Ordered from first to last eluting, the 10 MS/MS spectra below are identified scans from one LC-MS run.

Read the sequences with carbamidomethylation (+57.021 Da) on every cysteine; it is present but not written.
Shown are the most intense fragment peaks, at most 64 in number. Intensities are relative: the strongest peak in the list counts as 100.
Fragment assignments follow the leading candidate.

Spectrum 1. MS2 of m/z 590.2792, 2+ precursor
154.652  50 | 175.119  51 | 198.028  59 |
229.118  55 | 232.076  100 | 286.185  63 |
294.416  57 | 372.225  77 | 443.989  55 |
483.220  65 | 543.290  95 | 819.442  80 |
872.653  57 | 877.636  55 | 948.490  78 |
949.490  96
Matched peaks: y3 = 372.225, y5 = 543.290, y7 = 819.442, y8 = 948.490, b2 = 232.076
Hits:
1. ACEYIGNPQK (fairly high)
Chemical formula: C50H78N14O17S | Residues the ladder does not order: A1-C2, Y4-I5, G6-N7, P8-K10

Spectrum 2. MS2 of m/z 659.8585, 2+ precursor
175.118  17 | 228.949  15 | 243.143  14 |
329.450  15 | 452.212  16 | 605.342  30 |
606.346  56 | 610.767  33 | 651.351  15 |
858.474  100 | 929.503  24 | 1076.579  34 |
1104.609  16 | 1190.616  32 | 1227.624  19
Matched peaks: y1 = 175.118, y8 = 858.474, y9 = 929.503, y10 = 1076.579, y11 = 1190.616, b2 = 243.143, prec-NH3 2+ = 651.351
Hits:
1. KNFAPSTGVIER (fairly high)
Chemical formula: C58H95N17O18 | Residues the ladder does not order: P5-E11

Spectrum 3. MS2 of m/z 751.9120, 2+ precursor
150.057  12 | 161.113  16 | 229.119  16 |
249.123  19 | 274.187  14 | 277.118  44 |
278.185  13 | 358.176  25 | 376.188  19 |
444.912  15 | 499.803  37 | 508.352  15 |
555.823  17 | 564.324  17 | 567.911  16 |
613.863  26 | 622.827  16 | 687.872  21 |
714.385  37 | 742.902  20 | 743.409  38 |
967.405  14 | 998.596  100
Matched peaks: y8 = 998.596, y8 2+ = 499.803, y9 2+ = 564.324, y10 2+ = 613.863, b2 = 277.118, b3 = 376.188, b3-H2O = 358.176, a2 = 249.123, prec-H2O 2+ = 742.902, prec-NH3 2+ = 743.409, int(VE) = 229.119
Hits:
1. EFVEPIKEEVRK (fairly high)
Chemical formula: C68H111N17O21 | Residues the ladder does not order: E1-F2, P5-K12

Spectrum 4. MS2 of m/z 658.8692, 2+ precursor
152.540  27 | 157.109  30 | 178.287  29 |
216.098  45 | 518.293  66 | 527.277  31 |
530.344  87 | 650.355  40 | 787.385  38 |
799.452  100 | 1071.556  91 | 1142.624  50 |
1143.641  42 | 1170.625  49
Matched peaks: y5 = 518.293, b4 = 530.344, b7 = 799.452, b10 = 1071.556, b11 = 1170.625, y11-H2O = 1142.624, b10-H2O 2+ = 527.277, prec-NH3 2+ = 650.355
Hits:
1. RIFIPGDANSVK (fairly high)
Chemical formula: C59H97N17O17 | Residues the ladder does not order: R1-I4, P5-D7, A8-S10

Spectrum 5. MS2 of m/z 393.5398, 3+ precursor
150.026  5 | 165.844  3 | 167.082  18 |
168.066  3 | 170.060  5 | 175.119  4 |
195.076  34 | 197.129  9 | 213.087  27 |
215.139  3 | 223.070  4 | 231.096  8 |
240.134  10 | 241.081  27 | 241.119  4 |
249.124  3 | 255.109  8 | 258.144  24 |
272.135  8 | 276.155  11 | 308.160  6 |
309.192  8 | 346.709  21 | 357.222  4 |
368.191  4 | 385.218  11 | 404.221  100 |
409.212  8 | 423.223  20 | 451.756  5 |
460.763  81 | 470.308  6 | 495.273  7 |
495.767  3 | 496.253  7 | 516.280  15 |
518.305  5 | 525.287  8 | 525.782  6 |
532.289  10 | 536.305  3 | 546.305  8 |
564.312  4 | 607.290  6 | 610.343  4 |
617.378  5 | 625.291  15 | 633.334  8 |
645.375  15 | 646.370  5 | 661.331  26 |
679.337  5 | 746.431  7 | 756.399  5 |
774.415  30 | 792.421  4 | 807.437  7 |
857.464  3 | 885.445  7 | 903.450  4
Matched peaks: y2 = 276.155, y3 = 423.223, y4 = 536.305, y5 2+ = 346.709, y6 = 807.437, y6 2+ = 404.221, y7 2+ = 460.763, y8 2+ = 525.287, b6 = 756.399, b7 = 903.450, y2-H2O = 258.144, y7-H2O 2+ = 451.756, y8-H2O 2+ = 516.280, b2-H2O = 241.081, b5-H2O = 625.291, b7-H2O = 885.445, a2 = 231.096, int(DR) = 272.135, int(LDR) = 385.218, int(DRIF) = 532.289, int(RIFE) = 546.305
Hits:
1. EELDRIFEK (high)
Chemical formula: C52H83N13O18 | Residues the ladder does not order: E8-K9

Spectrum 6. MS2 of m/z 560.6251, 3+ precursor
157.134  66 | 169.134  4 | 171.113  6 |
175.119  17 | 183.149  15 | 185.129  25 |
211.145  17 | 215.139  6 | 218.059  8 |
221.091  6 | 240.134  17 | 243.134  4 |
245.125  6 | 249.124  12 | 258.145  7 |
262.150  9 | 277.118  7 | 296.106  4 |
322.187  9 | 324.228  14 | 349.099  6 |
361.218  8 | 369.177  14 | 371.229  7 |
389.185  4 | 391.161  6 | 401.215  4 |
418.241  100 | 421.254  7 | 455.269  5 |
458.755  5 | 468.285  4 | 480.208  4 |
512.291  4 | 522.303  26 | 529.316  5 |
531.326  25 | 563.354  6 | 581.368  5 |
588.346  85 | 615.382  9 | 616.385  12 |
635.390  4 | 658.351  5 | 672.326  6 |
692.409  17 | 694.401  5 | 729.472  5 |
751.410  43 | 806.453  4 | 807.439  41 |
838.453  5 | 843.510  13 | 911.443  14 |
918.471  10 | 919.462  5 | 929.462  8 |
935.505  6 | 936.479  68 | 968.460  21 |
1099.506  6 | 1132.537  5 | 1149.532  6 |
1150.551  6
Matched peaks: y1 = 175.119, y2 = 262.150, y3 = 361.218, y4 = 418.241, y5 = 531.326, y6 = 588.346, y7 = 751.410, y8 = 911.443, y9 = 968.460, y10 = 1099.506, b2 = 258.145, b4 = 468.285, b5 = 581.368, b8 = 929.462, b10 = 1149.532, y2-NH3 = 245.125, y4-NH3 = 401.215, b2-H2O = 240.134, b5-H2O = 563.354, b6-H2O = 694.401, int(GI) = 171.113, int(PI-CO) = 183.149, int(PI) = 211.145, int(GC) = 218.059, int(YG) = 221.091, int(PII) = 324.228, int(MGC) = 349.099, int(PIIM) = 455.269, int(PIIMG) = 512.291, int(PIIMGC) = 672.326
Hits:
1. EKPIIMGCYGIGVSR (high)
Chemical formula: C73H122N20O21S2 | Residues the ladder does not order: E1-K2, P3-I4

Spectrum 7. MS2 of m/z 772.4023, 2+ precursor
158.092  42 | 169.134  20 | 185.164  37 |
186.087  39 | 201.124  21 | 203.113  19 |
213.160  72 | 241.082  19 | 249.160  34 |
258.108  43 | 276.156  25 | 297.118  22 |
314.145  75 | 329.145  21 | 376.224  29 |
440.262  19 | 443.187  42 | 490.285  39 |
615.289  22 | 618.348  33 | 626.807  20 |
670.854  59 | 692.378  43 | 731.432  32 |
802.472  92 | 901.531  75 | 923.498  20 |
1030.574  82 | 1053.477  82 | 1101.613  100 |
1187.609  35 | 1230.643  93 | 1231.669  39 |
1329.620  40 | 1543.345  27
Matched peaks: y2 = 276.156, y4 = 490.285, y5 = 618.348, y6 = 731.432, y7 = 802.472, y8 = 901.531, y9 = 1030.574, y10 = 1101.613, y11 = 1230.643, b2 = 186.087, b3 = 314.145, b4 = 443.187, y12-H2O 2+ = 670.854, b3-NH3 = 297.118, a2 = 158.092, int(QE) = 258.108, int(AQE) = 329.145
Hits:
1. NAQEAEVALQTLEK (high)
Chemical formula: C65H110N18O25 | Residues the ladder does not order: N1-A2, T11-L12, E13-K14

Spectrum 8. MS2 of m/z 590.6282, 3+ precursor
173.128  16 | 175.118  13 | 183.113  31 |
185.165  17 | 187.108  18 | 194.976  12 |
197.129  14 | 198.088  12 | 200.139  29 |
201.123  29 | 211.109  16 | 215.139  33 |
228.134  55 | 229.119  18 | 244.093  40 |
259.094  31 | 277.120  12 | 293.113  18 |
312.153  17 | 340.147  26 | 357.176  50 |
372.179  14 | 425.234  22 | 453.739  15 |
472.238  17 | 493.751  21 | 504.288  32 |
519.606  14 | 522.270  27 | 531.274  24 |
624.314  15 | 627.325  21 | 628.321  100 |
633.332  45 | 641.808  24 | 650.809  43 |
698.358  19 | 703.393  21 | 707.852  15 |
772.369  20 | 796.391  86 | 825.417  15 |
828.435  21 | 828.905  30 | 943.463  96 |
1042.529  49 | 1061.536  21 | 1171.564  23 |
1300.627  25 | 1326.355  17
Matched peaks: y4 = 504.288, y5 = 633.332, y6 = 796.391, y7 = 943.463, y7 2+ = 472.238, y8 = 1042.529, y9 = 1171.564, y10 = 1300.627, y10 2+ = 650.809, y13 2+ = 828.905, b2 = 228.134, b3 = 357.176, y10-H2O 2+ = 641.808, y11-H2O 2+ = 698.358, b2-NH3 = 211.109, b3-NH3 = 340.147, a2 = 200.139, int(EV-CO) = 201.123, int(EV) = 229.119, int(NE) = 244.093, int(EE) = 259.094, int(YE) = 293.113
Hits:
1. INEIEEVFYENSRK (high)
Chemical formula: C78H120N20O27 | Residues the ladder does not order: N11-K14

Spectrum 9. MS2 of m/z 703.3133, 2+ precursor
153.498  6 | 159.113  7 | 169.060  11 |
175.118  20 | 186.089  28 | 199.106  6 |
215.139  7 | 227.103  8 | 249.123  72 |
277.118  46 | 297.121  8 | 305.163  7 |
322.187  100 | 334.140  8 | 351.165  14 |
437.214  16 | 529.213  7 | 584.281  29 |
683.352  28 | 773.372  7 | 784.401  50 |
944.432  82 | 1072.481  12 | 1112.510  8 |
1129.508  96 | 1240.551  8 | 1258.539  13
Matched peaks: y1 = 175.118, y2 = 322.187, y3 = 437.214, y4 = 584.281, y5 = 683.352, y6 = 784.401, y7 = 944.432, y8 = 1072.481, y9 = 1129.508, y10 = 1258.539, b2 = 277.118, b3 = 334.140, y2-NH3 = 305.163, y10-H2O = 1240.551, a2 = 249.123, int(GQ) = 186.089
Hits:
1. FEGQCTVFDFR (high)
Chemical formula: C63H88N16O19S | Residues the ladder does not order: none

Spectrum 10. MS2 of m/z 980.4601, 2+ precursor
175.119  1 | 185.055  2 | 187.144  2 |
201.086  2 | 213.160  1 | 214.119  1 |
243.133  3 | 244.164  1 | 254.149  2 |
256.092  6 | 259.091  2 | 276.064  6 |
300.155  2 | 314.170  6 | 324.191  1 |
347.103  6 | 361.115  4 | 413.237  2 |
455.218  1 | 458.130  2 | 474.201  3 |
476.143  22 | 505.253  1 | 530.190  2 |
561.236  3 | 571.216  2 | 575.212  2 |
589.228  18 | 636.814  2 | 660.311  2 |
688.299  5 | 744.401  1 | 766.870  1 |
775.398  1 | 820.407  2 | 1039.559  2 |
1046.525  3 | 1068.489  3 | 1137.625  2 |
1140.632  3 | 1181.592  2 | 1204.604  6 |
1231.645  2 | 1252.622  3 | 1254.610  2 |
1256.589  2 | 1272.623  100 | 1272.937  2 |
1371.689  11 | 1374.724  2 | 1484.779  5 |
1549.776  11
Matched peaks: y1 = 175.119, y4 = 505.253, y9 = 1046.525, y11 = 1272.623, y11 2+ = 636.814, y12 = 1371.689, y13 = 1484.779, b2 = 276.064, b3 = 347.103, b4 = 476.143, b5 = 589.228, b6 = 688.299, y11-H2O = 1254.610, b4-H2O = 458.130, b5-H2O = 571.216, a5 = 561.236, int(AE) = 201.086, int(LV) = 213.160, int(EL) = 243.133, int(EE) = 259.091, int(AEL) = 314.170, int(CAE) = 361.115, int(AELV) = 413.237, int(CAEL) = 474.201
Hits:
1. DCAELVPEGEEILCGIR (high)
Chemical formula: C81H134N22O30S2 | Residues the ladder does not order: D1-C2, P7-E8, G9-L13, C14-I16

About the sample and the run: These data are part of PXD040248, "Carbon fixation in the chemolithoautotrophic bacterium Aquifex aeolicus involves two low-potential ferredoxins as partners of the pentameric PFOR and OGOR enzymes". Source organism: Aquifex aeolicus. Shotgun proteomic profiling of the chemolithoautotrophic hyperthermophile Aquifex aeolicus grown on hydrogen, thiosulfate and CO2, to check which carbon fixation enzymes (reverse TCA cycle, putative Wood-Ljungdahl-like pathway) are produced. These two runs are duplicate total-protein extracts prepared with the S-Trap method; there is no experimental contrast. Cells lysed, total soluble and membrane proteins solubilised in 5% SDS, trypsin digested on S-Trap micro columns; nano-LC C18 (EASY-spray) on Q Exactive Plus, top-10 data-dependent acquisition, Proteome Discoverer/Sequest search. Experimental condition: strain: VF5; material: cells; medium: SME mineral medium with H2/CO2 and thiosulfate; time: late exponential phase; extract: soluble fraction. Proteolysis was carried out with trypsin. Fragmentation by HCD.